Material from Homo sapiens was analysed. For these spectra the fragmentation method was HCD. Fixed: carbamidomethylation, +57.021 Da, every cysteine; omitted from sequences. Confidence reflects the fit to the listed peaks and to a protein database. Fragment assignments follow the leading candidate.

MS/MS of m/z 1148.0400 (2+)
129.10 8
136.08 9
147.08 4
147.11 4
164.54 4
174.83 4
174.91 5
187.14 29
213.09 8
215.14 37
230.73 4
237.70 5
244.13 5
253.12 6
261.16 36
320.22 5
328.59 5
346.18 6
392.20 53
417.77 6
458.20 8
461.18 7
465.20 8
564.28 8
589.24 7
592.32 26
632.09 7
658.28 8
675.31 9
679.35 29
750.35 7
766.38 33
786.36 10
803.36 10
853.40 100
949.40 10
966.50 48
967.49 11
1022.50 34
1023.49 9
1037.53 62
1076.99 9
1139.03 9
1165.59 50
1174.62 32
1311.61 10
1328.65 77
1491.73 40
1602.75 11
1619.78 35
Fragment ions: 147.11 y1 | 261.16 y2 | 392.20 y3 | 592.32 y5 | 679.35 y6 | 766.38 y7 | 853.40 y8 | 966.50 y9 | 1037.53 y10 | 1165.59 y11 | 1328.65 y12 | 1491.73 y13 | 1619.78 y14 | 215.14 b2 | 346.18 b3 | 675.31 b6 | 803.36 b7 | 129.10 y1-H2O | 244.13 y2-NH3 | 1311.61 y12-NH3 | 1602.75 y14-NH3 | 658.28 b6-NH3 | 786.36 b7-NH3 | 949.40 b8-NH3 | 187.14 a2 | 1139.03 precursor-NH3^2 | 458.20 SNQQ internal | 461.18 MSNQ internal | 136.08 Imm-Y
Best hit: TLMSNQQYYQALSSSSIMNK with an M+1 precursor
Reliability: 0.60
Next best: TLMSN(+0.98)QQYYQALSSSSIMNK (confidence 0.15); TLMSNQ(+0.98)QYYQALSSSSIMNK (confidence 0.10); anything else (confidence 0.15)
Source protein: Tropomodulin-1 (TMOD1, P28289)
Protein positions: 139-158